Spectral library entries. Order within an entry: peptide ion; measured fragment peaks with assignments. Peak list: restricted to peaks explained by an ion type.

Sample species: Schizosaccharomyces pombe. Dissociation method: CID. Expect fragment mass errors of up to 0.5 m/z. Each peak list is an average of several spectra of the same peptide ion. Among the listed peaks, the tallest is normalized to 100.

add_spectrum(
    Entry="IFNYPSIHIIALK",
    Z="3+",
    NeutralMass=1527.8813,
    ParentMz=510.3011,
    mz=[233.2, 261.1, 375.3, 426.4, 496.4, 557.4, 578.1, 635.1, 708.6, 991.7, 992.7],
    height=[14, 10, 2, 2, 26, 3, 16, 100, 30, 11, 5],
    annotation=["a2", "b2", "b3", "y4-H2O", "y9++", "y5", "y10++", "y11++", "y12++", "y9", "y9 13C"]
)
Confidence: 99%

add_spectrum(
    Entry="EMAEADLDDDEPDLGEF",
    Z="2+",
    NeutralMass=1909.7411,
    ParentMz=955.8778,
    mz=[461.2, 629.3, 647.1, 677.3, 760.3, 806.4, 875.5, 1036.4, 1105.3, 1151.5, 1216.4, 1234.3, 1264.6, 1379.6, 1446.7, 1559.6, 1579.5],
    height=[6, 4, 6, 60, 15, 6, 14, 11, 17, 18, 8, 100, 10, 15, 9, 35, 4],
    annotation=["b4", "b6-H2O", "b6", "y6", "b7", "y7", "b8", "y9", "b10", "y10", "b11-H2O", "b11", "y11", "y12", "b13", "b14", "y14"]
)
Confidence: 99%

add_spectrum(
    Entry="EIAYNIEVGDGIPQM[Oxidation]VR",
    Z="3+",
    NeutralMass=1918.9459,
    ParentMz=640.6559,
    mz=[314.1, 323.7, 581.6, 608.5, 628.6, 646.4, 647.4, 704.3, 722.3, 873.9, 932.5, 1161.4, 1162.4, 1274.5, 1275.5],
    height=[4, 75, 20, 9, 100, 36, 7, 13, 6, 13, 9, 53, 11, 29, 10],
    annotation=["b3", "y5++", "b11++", "y11++", "b12-H2O++", "y5", "y5 13C", "b6", "y13++", "b16++", "b8", "b11", "b11 13C", "b12", "b12 13C"]
)
Confidence: 99%

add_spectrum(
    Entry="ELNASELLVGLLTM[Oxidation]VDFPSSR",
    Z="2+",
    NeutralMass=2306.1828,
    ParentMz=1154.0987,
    mz=[446.2, 593.4, 594.3, 708.3, 807.4, 852.4, 870.4, 937.4, 951.6, 954.5, 969.4, 1055.5, 1121.8, 1234.8, 1252.5, 1263.6, 1281.6, 1320.6, 1338.7, 1339.6, 1353.7, 1419.7, 1437.9, 1483.7, 1500.6, 1582.7, 1599.7, 1843.8],
    height=[85, 100, 25, 49, 40, 7, 22, 5, 7, 48, 24, 80, 25, 14, 44, 4, 15, 31, 48, 15, 23, 4, 25, 9, 23, 12, 56, 36],
    annotation=["y4", "y5", "y5 13C", "y6", "y7", "b8-H2O", "b8", "y8-NH3", "b9-H2O", "y8", "b9", "y9", "b11-H2O", "b12-H2O", "b12", "y11-H2O", "y11", "y12-H2O", "y12", "y12 13C", "b13", "y13-H2O", "y13", "b14-NH3", "b14", "b15-NH3", "b15", "b17-H2O"]
)
Confidence: 99%